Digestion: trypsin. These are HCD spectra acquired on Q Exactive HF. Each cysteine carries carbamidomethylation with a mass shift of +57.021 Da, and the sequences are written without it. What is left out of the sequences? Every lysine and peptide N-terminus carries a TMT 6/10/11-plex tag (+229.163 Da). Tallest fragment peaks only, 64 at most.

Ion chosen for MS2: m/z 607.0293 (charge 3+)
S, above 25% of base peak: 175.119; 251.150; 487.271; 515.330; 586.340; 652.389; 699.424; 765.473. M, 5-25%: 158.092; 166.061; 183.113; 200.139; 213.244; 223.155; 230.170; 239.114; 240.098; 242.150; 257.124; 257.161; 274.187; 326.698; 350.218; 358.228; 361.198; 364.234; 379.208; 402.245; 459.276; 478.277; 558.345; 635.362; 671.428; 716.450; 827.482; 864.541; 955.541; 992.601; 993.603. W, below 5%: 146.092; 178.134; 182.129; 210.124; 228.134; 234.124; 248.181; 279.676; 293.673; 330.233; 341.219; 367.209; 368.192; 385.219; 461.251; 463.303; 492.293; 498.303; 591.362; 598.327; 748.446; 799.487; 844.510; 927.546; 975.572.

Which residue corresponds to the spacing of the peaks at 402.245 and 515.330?
Gap of 113.085 observed, consistent with residue mass 113.084 for leucine or isoleucine (L/I).

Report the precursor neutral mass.
The neutral mass is 1818.066 Da, from (m/z − 1.00728) × 3.

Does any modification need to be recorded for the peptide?
No, none.

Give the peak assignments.
y1 (175.119), y2 (274.187), y3 (402.245), y4 (515.330), y5 (652.389), y5²⁺ (326.698), y6 (765.473), y7 (864.541), y8 (992.601), b1 (358.228), b2 (487.271), b3 (586.340), b4 (699.424), b5 (827.482), b6 (955.541), y1-NH3 (158.092), y2-NH3 (257.161), y3-NH3 (385.219), y4-NH3 (498.303), y5-NH3 (635.362), y6-NH3 (748.446), y8-NH3 (975.572), a1 (330.233), a2 (459.276), a3 (558.345), a4 (671.428), a5 (799.487), a6 (927.546), internal-QV-CO (200.139), internal-LH-CO (223.155), internal-QV (228.134), internal-LQ (242.150), internal-LH (251.150), internal-QQ (257.124), internal-VLQ (341.219), internal-VLH (350.218), internal-LHL (364.234), internal-HLQ (379.208), internal-VLHL (463.303), internal-QVLH (478.277), internal-LHLQ (492.293), intact tag (230.170), y8 isotope (993.603)

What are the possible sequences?
QEVLQQVLHLQVR
P(correct): 0.99
Other candidates: none in contention